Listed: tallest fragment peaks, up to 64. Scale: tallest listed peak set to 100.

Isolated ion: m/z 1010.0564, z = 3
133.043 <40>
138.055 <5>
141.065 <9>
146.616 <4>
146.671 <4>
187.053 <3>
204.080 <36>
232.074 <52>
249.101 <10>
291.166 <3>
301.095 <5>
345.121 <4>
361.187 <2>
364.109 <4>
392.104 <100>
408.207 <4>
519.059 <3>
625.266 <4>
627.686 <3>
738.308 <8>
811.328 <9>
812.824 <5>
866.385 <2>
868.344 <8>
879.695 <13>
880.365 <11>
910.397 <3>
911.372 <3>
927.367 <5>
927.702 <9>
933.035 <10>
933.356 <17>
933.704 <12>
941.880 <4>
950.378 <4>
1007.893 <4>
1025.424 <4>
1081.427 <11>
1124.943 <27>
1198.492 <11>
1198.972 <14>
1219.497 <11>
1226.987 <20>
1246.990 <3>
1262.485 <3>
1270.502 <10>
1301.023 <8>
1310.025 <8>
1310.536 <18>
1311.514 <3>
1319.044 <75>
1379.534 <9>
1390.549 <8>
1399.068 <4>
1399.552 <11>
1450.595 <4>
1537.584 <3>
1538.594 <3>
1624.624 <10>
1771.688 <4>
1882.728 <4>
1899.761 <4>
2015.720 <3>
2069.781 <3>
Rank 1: C[+57.0215]AC[+57.0215]PSGFSFDQFSSAC[+57.0215]H[+57.0215]DVNEC[+57.0215]SSSK, 90%
Monoisotopic mass: 3027.1528 Da | Mass error: -1.8 ppm | Matched intensity: 75% | Cleavages seen: 19 of 25 | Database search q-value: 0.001 | Protein match: Fibrillin-2 (FBN2, P35556) | Location: 2678-2703 | Measured neutral mass: 3027.147 Da | Order not shown by the fragments: C1-A2, N20-C22, S23-K26
Ions assigned:
133.043 <40> (a1)
138.055 <5> (unassigned)
141.065 <9> (unassigned)
146.616 <4> (unassigned)
146.671 <4> (unassigned)
187.053 <3> (unassigned)
204.080 <36> (a2)
232.074 <52> (b2)
249.101 <10> (unassigned)
291.166 <3> (unassigned)
301.095 <5> (unassigned)
345.121 <4> (internal C[+57.0215]PS)
361.187 <2> (unassigned)
364.109 <4> (a3)
392.104 <100> (b3)
408.207 <4> (y4)
519.059 <3> (unassigned)
625.266 <4> (unassigned)
627.686 <3> (unassigned)
738.308 <8> (unassigned)
811.328 <9> (y7)
812.824 <5> (y14^2+)
866.385 <2> (unassigned)
868.344 <8> (unassigned)
879.695 <13> (y23^3+)
880.365 <11> (unassigned)
910.397 <3> (y8)
911.372 <3> (unassigned)
927.367 <5> (unassigned)
927.702 <9> (unassigned)
933.035 <10> (y24^3+)
933.356 <17> (unassigned)
933.704 <12> (unassigned)
941.880 <4> (y16-NH3^2+)
950.378 <4> (y16^2+)
1007.893 <4> (y17^2+)
1025.424 <4> (y9)
1081.427 <11> (y18^2+)
1124.943 <27> (y19^2+)
1198.492 <11> (y20^2+)
1198.972 <14> (unassigned)
1219.497 <11> (y10)
1226.987 <20> (y21^2+)
1246.990 <3> (unassigned)
1262.485 <3> (unassigned)
1270.502 <10> (y22^2+)
1301.023 <8> (unassigned)
1310.025 <8> (y23-H2O^2+)
1310.536 <18> (y23-NH3^2+)
1311.514 <3> (unassigned)
1319.044 <75> (y23^2+)
1379.534 <9> (y11)
1390.549 <8> (y24-NH3^2+)
1399.068 <4> (y24^2+)
1399.552 <11> (unassigned)
1450.595 <4> (y12)
1537.584 <3> (y13)
1538.594 <3> (y13 iso1)
1624.624 <10> (y14)
1771.688 <4> (y15)
1882.728 <4> (y16-NH3)
1899.761 <4> (y16)
2015.720 <3> (unassigned)
2069.781 <3> (unassigned)

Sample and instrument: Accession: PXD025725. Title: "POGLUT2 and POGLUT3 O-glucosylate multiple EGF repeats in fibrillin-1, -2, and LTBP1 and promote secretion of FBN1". Sample: Homo sapiens. The protease here was trypsin. Fragment spectra were generated by HCD and measured on Q Exactive.